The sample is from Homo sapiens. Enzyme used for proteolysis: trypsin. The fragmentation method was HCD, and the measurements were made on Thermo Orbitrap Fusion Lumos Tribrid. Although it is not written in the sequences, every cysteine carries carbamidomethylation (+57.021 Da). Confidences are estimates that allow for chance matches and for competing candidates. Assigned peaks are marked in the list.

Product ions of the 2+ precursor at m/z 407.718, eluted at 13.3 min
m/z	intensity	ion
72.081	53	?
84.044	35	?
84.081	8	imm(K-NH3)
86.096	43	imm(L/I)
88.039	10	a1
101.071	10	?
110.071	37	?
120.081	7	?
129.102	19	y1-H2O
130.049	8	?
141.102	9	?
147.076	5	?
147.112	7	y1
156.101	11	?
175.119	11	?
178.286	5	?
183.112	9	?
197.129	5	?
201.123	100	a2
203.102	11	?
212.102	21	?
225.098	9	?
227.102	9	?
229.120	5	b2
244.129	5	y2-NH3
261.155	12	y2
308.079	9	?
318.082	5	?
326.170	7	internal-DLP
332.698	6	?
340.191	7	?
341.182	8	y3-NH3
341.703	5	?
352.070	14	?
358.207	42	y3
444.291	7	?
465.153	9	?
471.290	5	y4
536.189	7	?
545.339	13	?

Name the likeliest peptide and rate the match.
DIDLPNK
How sure: very strong
Also possible: none found

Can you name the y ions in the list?
y1, y2, y3 and y4.

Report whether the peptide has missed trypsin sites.
None were missed.

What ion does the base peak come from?
m/z 201.123 is assigned as a2, that is, the first 2 residues (DI), charge 1+, minus CO.